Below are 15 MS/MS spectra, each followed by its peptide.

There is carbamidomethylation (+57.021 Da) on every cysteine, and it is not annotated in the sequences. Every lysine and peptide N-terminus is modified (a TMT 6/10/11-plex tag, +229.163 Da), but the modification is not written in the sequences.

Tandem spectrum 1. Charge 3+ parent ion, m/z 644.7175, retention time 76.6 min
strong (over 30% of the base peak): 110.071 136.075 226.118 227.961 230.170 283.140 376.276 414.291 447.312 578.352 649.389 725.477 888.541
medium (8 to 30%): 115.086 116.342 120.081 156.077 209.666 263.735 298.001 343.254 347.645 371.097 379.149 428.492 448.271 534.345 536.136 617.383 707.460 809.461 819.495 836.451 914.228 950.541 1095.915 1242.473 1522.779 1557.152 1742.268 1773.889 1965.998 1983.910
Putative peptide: LAPITYPQGLAMAK
Confidence: secure
Formula: C84[13C]8H152N18[15N]2O22S; Mass error: -0.7 ppm; From protein: Ras-related protein Rac1 (Rac1, P40792); Position in protein: 134-147; Neutral mass: 1931.131 Da
Explained peaks:
- 136.075: immonium Y
- 226.118: int(PQ)
- 230.170: cleaved tag
- 283.140: int(PQG)
- 343.254: b1
- 376.276: y1
- 414.291: b2
- 447.312: y2
- 578.352: y3
- 649.389: y4
- 707.460: b5-H2O
- 725.477: b5
- 819.495: y6
- 888.541: b6

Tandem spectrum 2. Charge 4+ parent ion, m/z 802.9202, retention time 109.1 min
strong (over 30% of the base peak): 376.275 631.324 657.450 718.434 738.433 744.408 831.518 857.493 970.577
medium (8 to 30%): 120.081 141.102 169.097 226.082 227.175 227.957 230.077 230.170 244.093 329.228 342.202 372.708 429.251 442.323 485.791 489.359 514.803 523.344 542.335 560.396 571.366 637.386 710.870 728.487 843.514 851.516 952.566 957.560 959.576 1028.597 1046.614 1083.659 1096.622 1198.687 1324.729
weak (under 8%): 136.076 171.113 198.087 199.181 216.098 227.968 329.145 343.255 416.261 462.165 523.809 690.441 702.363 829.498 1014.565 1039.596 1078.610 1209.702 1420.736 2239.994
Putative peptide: IVEFLQSMNEISAMTGDGVNDAPALK
Confidence: secure
Formula: C134[13C]8H232N32[15N]2O45S2; Mass error: -1.4 ppm; From protein: Calcium-transporting ATPase sarcoplasmic/endoplasmic reticulum type (SERCA, P22700); Position in protein: 687-712; Neutral mass: 3207.652 Da
Explained peaks:
- 120.081: immonium F
- 141.102: int(AP-CO)
- 169.097: int(AP)
- 198.087: int(QS-H2O)
- 216.098: int(QS)
- 226.082: int(NE-H2O)
- 230.077: int(ND)
- 230.170: cleaved tag
- 244.093: int(NE)
- 329.145: int(VND)
- 329.228: y4++
- 343.255: b1
- 376.275: y1
- 442.323: b2
- 462.165: int(SMNE)
- 489.359: y2
- 560.396: y3
- 571.366: b3
- 657.450: y4
- 690.441: a4
- 718.434: b4
- 728.487: y5
- 831.518: b5
- 843.514: y6
- 957.560: y7
- 959.576: b6
- 1028.597: b7-H2O
- 1039.596: y8-NH3
- 1046.614: b7
- 1096.622: y9-NH3
- 1420.736: b10

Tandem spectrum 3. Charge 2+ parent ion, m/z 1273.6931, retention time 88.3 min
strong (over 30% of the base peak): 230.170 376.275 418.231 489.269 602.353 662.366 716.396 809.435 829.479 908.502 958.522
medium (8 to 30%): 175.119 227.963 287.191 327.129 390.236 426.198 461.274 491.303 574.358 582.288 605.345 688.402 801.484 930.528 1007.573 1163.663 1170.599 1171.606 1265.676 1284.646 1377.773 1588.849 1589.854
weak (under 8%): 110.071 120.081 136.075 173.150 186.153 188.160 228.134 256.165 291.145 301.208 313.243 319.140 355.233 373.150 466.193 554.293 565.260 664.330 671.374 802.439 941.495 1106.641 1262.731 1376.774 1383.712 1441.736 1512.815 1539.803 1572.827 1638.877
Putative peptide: GMALNLEPDNVGVVVFGNDK
Confidence: secure
Formula: C107[13C]8H186N26[15N]2O34S; Mass error: +3.9 ppm; From protein: ATP synthase subunit alpha, mitochondrial (blw, P35381); Position in protein: 103-122; Neutral mass: 2545.372 Da
Explained peaks:
- 120.081: immonium F
- 228.134: int(LN)
- 230.170: cleaved tag
- 256.165: int(VGV)
- 287.191: b1
- 319.140: int(FGN)
- 327.129: int(PDN)
- 355.233: int(VGVV)
- 376.275: y1
- 390.236: a2
- 418.231: b2
- 426.198: int(PDNV)
- 461.274: a3
- 489.269: b3
- 491.303: y2
- 574.358: a4
- 582.288: int(PDNVGV)
- 602.353: b4
- 605.345: y3
- 662.366: y4
- 688.402: a5
- 716.396: b5
- 801.484: a6
- 809.435: y5
- 829.479: b6
- 908.502: y6
- 930.528: a7
- 941.495: b7-NH3
- 958.522: b7
- 1007.573: y7
- 1106.641: y8
- 1163.663: y9
- 1170.599: b9
- 1171.606: b9 isotope
- 1262.731: y10
- 1284.646: b10
- 1376.774: y11
- 1377.773: y11 isotope
- 1383.712: b11
- 1539.803: b13
- 1588.849: y13
- 1589.854: y13 isotope
- 1638.877: b14

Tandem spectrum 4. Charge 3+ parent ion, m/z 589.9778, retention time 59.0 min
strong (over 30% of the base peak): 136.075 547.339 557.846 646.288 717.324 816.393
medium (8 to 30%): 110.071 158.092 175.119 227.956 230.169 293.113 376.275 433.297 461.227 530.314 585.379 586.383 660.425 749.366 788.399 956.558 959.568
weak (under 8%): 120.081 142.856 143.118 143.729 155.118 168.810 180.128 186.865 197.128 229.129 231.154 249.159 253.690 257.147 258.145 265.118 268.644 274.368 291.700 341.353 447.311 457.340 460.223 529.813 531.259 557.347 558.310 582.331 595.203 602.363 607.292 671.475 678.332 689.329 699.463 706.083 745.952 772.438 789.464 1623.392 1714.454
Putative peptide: DADDAVYELNGK
Confidence: secure
Formula: C71[13C]8H124N16[15N]2O27; Mass error: +1.3 ppm; From protein: Serine-arginine protein 55 (B52, P26686); Position in protein: 49-60; Neutral mass: 1766.912 Da
Explained peaks:
- 136.075: immonium Y
- 180.128: y1-NH3++
- 230.169: cleaved tag
- 265.118: int(YE-CO)
- 293.113: int(YE)
- 376.275: y1
- 433.297: y2
- 530.314: y3-NH3
- 531.259: b3
- 547.339: y3
- 646.288: b4
- 660.425: y4
- 689.329: a5
- 717.324: b5
- 772.438: y5-NH3
- 788.399: a6
- 789.464: y5
- 816.393: b6

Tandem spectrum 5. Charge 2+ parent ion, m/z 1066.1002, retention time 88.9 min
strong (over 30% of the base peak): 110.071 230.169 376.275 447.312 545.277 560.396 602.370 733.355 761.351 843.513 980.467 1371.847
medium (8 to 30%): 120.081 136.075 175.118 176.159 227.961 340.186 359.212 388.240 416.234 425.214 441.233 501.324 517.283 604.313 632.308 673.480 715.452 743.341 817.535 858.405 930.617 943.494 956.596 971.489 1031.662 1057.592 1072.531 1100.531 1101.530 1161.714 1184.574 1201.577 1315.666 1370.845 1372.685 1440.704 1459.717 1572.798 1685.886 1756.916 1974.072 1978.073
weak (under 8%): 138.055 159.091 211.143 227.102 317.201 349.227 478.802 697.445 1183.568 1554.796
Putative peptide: EGESEPLETLGSIIAK
Confidence: secure
Formula: C88[13C]8H161N19[15N]2O32; Mass error: +1.5 ppm; From protein: Bent, isoform F (bt, D1YSG0); Position in protein: 4563-4578; Neutral mass: 2130.186 Da
Explained peaks:
- 211.143: int(PL)
- 227.102: int(EP)
- 230.169: cleaved tag
- 340.186: int(EPL)
- 359.212: b1
- 376.275: y1
- 388.240: a2
- 416.234: b2
- 441.233: int(PLET)
- 447.312: y2
- 517.283: a3
- 545.277: b3
- 560.396: y3
- 604.313: a4
- 632.308: b4
- 673.480: y4
- 733.355: a5
- 743.341: b5-H2O
- 761.351: b5
- 817.535: y6
- 858.405: b6
- 930.617: y7
- 943.494: a7
- 971.489: b7
- 1031.662: y8
- 1057.592: p-NH3++
- 1072.531: a8
- 1100.531: b8
- 1101.530: b8 isotope
- 1183.568: b9-H2O
- 1184.574: b9-H2O isotope
- 1201.577: b9
- 1370.845: y11
- 1440.704: b12-H2O

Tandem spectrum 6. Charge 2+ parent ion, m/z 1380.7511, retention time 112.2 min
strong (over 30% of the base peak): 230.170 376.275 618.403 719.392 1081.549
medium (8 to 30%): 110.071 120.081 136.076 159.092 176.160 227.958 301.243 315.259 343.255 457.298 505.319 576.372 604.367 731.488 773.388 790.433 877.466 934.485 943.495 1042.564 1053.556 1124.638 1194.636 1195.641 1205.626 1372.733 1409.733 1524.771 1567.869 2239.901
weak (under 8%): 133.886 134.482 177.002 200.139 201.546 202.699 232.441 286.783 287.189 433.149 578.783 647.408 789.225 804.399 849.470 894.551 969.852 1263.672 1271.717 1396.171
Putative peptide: INFDASGFISGANIETYLLEK
Confidence: secure
Formula: C121[13C]8H200N26[15N]2O38; Mass error: +3.2 ppm; Neutral mass: 2759.488 Da
Explained peaks:
- 120.081: immonium F
- 136.076: immonium Y
- 230.170: cleaved tag
- 315.259: a1
- 343.255: b1
- 376.275: y1
- 457.298: b2
- 505.319: y2
- 576.372: a3
- 604.367: b3
- 618.403: y3
- 719.392: b4
- 731.488: y4
- 790.433: b5
- 849.470: a6
- 877.466: b6
- 894.551: y5
- 934.485: b7
- 1053.556: a8
- 1081.549: b8
- 1124.638: y7
- 1194.636: b9
- 1195.641: b9 isotope
- 1409.733: b12

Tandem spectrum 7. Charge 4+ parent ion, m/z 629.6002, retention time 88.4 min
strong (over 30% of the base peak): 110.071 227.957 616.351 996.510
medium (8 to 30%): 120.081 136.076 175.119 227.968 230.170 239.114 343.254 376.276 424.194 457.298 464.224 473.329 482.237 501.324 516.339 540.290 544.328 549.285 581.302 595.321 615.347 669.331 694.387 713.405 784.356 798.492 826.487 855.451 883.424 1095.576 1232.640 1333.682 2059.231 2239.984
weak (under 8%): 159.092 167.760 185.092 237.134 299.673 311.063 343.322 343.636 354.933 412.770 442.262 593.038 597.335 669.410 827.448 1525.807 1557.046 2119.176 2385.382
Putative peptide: LASDPLLGSVTHVIVDEVHER
Confidence: secure
Formula: C108[13C]4H184N29[15N]O35; Mass error: +2.9 ppm; From protein: Putative ATP-dependent RNA helicase DHX57 (Dmel\CG1582, Q9VZ55); Position in protein: 569-589; Neutral mass: 2514.372 Da
Explained peaks:
- 110.071: immonium H
- 175.119: y1
- 230.170: cleaved tag
- 237.134: int(HV)
- 239.114: int(TH)
- 343.254: b1
- 424.194: y3-NH3
- 473.329: a3
- 501.324: b3
- 540.290: y4
- 616.351: b4
- 669.331: y5
- 713.405: b5
- 784.356: y6
- 798.492: a6
- 826.487: b6
- 883.424: y7
- 996.510: y8
- 1095.576: y9
- 1232.640: y10
- 1333.682: y11

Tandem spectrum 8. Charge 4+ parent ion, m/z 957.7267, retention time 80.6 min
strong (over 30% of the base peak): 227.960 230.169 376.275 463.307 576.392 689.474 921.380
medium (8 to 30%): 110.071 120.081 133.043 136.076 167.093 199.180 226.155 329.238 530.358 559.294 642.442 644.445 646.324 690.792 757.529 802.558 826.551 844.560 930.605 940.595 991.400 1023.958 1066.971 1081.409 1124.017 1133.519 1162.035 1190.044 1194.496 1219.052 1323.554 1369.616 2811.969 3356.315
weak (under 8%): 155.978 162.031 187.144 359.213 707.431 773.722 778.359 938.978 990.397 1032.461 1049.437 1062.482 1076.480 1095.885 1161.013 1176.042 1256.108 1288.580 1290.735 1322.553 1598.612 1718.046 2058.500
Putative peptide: EAESCDCLQGFQLTHSLDGGTGSGMGTLLISK
Confidence: probable
Formula: C155[13C]8H265N41[15N]2O56S3; Mass error: +5.1 ppm; From protein: GH12877p (betaTub56D-RA, E0R982); Position in protein: 132-163; Neutral mass: 3826.878 Da
Explained peaks:
- 110.071: immonium H
- 120.081: immonium F
- 133.043: immonium C(cam)
- 230.169: cleaved tag
- 359.213: b1
- 376.275: y1
- 463.307: y2
- 559.294: b3
- 576.392: y3
- 646.324: b4
- 689.474: y4
- 802.558: y5
- 921.380: b6
- 1081.409: b7
- 1161.013: b18++
- 1194.496: b8
- 1322.553: b9

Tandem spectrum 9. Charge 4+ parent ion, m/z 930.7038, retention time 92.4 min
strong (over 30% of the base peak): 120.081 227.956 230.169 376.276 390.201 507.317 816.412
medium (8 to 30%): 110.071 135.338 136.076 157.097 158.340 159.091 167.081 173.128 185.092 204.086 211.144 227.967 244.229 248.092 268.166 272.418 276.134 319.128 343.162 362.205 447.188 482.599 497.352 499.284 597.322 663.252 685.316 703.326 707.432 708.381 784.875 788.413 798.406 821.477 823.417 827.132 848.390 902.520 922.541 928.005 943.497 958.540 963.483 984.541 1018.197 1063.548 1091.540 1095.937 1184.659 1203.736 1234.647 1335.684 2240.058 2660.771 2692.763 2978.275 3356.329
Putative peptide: CPESLFQPSFLGMESCGIHETVYNSIMK
Confidence: probable
Formula: C158[13C]8H257N37[15N]2O49S4; Mass error: -1.3 ppm; Neutral mass: 3718.786 Da
Explained peaks:
- 110.071: immonium H
- 120.081: immonium F
- 136.076: immonium Y
- 157.097: int(PS-CO)
- 167.081: int(PS-H2O)
- 185.092: int(PS)
- 230.169: cleaved tag
- 276.134: int(FQ)
- 362.205: a1
- 376.276: y1
- 390.201: b1
- 507.317: y2
- 685.316: b4-H2O
- 703.326: b4
- 707.432: y4
- 788.413: a5
- 798.406: b5-H2O
- 816.412: b5
- 821.477: y5
- 963.483: b6
- 984.541: y6
- 1063.548: a7
- 1091.540: b7
- 1184.659: y8

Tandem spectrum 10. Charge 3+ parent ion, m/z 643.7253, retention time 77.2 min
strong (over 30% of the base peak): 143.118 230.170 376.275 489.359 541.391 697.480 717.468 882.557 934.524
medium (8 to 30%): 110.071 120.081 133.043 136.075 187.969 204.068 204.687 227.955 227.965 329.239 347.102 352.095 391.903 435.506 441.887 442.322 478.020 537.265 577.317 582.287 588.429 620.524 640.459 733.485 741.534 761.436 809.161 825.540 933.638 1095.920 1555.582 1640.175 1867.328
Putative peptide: VLVVGAGGIGCEVLK
Confidence: secure
Formula: C81[13C]8H155N19[15N]2O23S; Mass error: +0.3 ppm; From protein: SUMO-activating enzyme subunit (Uba2, Q7KJV6); Position in protein: 22-36; Neutral mass: 1928.154 Da
Explained peaks:
- 133.043: immonium C(cam)
- 230.170: cleaved tag
- 329.239: b1
- 347.102: int(GCE)
- 376.275: y1
- 442.322: b2
- 489.359: y2
- 541.391: b3
- 588.429: y3
- 640.459: b4
- 697.480: b5
- 717.468: y4
- 825.540: b7
- 882.557: b8
- 934.524: y6

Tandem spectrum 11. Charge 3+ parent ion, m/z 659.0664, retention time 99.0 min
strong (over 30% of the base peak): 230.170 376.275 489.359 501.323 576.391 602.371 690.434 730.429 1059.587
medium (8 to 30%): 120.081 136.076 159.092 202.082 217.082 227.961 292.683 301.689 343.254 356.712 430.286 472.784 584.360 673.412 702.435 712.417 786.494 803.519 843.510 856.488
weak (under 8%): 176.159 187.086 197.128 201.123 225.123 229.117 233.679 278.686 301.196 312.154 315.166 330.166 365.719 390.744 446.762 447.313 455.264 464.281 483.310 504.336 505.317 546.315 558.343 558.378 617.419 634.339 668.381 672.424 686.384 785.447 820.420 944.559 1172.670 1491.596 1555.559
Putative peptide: LSATQLTDLLNSLK
Confidence: secure
Formula: C82[13C]8H157N19[15N]2O27; Mass error: +0.3 ppm; From protein: RT08049p (Dmel\CG14421, Q9W4U6); Position in protein: 40-53; Neutral mass: 1974.177 Da
Explained peaks:
- 201.123: int(SL)
- 202.082: int(NS)
- 217.082: int(TD)
- 229.117: int(DL)
- 230.170: cleaved tag
- 312.154: int(LTD-H2O)
- 315.166: int(LNS)
- 330.166: int(LTD)
- 343.254: b1
- 376.275: y1
- 430.286: b2
- 483.310: b3-H2O
- 489.359: y2
- 501.323: b3
- 558.378: y3-H2O
- 576.391: y3
- 584.360: b4-H2O
- 602.371: b4
- 672.424: y4-H2O
- 673.412: y4-NH3
- 690.434: y4
- 702.435: a5
- 712.417: b5-H2O
- 730.429: b5
- 786.494: y5-NH3
- 803.519: y5
- 843.510: b6
- 944.559: b7
- 1059.587: b8
- 1172.670: b9

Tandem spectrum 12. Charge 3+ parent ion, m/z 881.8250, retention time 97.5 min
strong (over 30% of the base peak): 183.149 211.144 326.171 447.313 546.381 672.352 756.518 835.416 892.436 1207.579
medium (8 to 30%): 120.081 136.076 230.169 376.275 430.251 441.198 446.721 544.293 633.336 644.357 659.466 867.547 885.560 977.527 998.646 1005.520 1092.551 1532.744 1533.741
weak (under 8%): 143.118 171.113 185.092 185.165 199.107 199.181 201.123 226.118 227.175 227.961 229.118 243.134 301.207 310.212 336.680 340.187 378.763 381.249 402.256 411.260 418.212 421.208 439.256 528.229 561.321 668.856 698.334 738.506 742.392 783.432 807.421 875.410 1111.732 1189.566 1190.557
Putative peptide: AENQYGLSDPLDIIEPIVAK
Confidence: secure
Formula: C114[13C]8H197N25[15N]2O37; Mass error: -1.6 ppm; From protein: Bent, isoform F (bt, D1YSG0); Position in protein: 7025-7044; Neutral mass: 2642.453 Da
Explained peaks:
- 136.076: immonium Y
- 143.118: int(GL-CO)
- 171.113: int(GL)
- 183.149: int(PL-CO)
- 199.181: int(II-CO)
- 201.123: int(LS)
- 211.144: int(PL)
- 227.175: int(II)
- 229.118: int(LD)
- 230.169: cleaved tag
- 243.134: int(IE)
- 301.207: b1
- 310.212: int(PIV)
- 326.171: int(DPL)
- 340.187: int(IEP)
- 376.275: y1
- 378.763: y5++
- 381.249: int(PIVA)
- 402.256: a2
- 421.208: int(YGLS)
- 430.251: b2
- 439.256: int(PLDI)
- 441.198: int(DPLD)
- 447.313: y2
- 544.293: b3
- 546.381: y3
- 644.357: a4
- 659.466: y4
- 672.352: b4
- 756.518: y5
- 807.421: a5
- 835.416: b5
- 867.547: y6-H2O
- 875.410: b6-NH3
- 885.560: y6
- 892.436: b6
- 977.527: a7
- 998.646: y7
- 1005.520: b7
- 1092.551: b8
- 1111.732: y8
- 1189.566: b9-H2O
- 1190.557: b9-NH3
- 1207.579: b9
- 1532.744: b12
- 1533.741: b12 isotope

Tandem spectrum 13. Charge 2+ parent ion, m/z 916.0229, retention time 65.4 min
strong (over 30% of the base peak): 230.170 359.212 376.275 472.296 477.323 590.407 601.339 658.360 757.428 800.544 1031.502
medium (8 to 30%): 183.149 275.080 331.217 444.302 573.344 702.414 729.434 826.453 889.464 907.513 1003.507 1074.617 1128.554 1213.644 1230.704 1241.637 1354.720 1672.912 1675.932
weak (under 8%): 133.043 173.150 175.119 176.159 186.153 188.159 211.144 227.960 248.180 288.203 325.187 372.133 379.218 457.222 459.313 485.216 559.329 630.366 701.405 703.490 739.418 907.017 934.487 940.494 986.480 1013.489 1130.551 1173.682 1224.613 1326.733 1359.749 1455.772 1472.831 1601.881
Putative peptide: ELEGVCNPIITK
Confidence: secure
Formula: C75[13C]8H141N17[15N]2O24S; Mass error: -0.8 ppm; From protein: Heat shock 70 kDa protein cognate 4 (Hsc70-4, P11147); Position in protein: 598-609; Neutral mass: 1830.031 Da
Explained peaks:
- 133.043: immonium C(cam)
- 183.149: int(PI-CO)
- 211.144: int(PI)
- 230.170: cleaved tag
- 275.080: int(CN)
- 325.187: int(NPI)
- 331.217: a1
- 359.212: b1
- 372.133: int(CNP)
- 376.275: y1
- 444.302: a2
- 459.313: y2-H2O
- 472.296: b2
- 477.323: y2
- 485.216: int(CNPI)
- 573.344: a3
- 590.407: y3
- 601.339: b3
- 630.366: a4
- 658.360: b4
- 703.490: y4
- 729.434: a5
- 739.418: b5-H2O
- 757.428: b5
- 800.544: y5
- 907.017: p-H2O++
- 907.513: p-NH3++
- 1003.507: a7
- 1013.489: b7-H2O
- 1031.502: b7
- 1074.617: y7
- 1128.554: b8
- 1173.682: y8
- 1213.644: a9
- 1224.613: b9-NH3
- 1230.704: y9
- 1241.637: b9
- 1326.733: a10
- 1354.720: b10
- 1359.749: y10
- 1455.772: b11
- 1472.831: y11

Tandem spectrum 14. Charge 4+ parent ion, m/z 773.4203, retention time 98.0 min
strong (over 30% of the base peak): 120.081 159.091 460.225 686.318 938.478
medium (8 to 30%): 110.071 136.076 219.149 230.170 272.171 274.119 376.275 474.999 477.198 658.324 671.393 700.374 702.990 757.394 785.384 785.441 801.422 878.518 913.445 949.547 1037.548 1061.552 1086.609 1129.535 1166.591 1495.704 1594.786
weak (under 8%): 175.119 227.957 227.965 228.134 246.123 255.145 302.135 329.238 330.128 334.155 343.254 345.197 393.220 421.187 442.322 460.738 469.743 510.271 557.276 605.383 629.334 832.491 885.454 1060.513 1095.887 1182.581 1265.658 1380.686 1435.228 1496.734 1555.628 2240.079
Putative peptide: VINDNFEIVEGLMTTVHATTATQK
Confidence: probable
Formula: C130[13C]8H226N32[15N]2O43S; Mass error: +1.6 ppm; Neutral mass: 3089.652 Da
Explained peaks:
- 110.071: immonium H
- 120.081: immonium F
- 230.170: cleaved tag
- 329.238: b1
- 376.275: y1
- 442.322: b2
- 605.383: y3
- 671.393: b4
- 785.441: b5
- 878.518: y6
- 949.547: y7
- 1061.552: b7
- 1086.609: y8

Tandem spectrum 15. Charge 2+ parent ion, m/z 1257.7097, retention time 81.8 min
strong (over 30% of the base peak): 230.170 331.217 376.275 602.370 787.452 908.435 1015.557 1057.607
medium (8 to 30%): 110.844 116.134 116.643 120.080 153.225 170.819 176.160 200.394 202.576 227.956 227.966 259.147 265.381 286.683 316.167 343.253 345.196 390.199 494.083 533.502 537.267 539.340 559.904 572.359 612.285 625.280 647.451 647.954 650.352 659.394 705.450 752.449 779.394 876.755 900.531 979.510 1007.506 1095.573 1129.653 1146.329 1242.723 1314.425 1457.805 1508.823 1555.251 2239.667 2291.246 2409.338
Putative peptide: TLQSQLDLLTDPSATVPEK
Confidence: secure
Formula: C105[13C]8H190N24[15N]2O37; Mass error: +2.2 ppm; Neutral mass: 2513.405 Da
Explained peaks:
- 230.170: cleaved tag
- 331.217: b1
- 376.275: y1
- 572.359: b3
- 602.370: y3
- 659.394: b4
- 787.452: b5
- 900.531: b6
- 1015.557: b7
- 1057.607: y8
- 1457.805: b11

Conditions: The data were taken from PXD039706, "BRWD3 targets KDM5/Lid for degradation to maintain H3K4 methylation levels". Biological source: Drosophila melanogaster. 18-24 h embryos lysed in NP40 buffer; anti-HA magnetic bead IP; methanol/chloroform precipitation, trypsin digestion, TMT10plex labelling, pooled; MudPIT (C18/SCX) nanoLC-MS/MS with data-dependent HCD on Orbitrap. Sample conditions: material: embryos; time: 18-24 h after egg laying; extract: anti-HA immunoprecipitation; mixed conditions: BRWD3-HA IP and Oregon-R control IP, 3 replicates each. Cleavage enzyme: trypsin. Fragmentation was carried out by HCD, with Orbitrap Fusion as the instrument.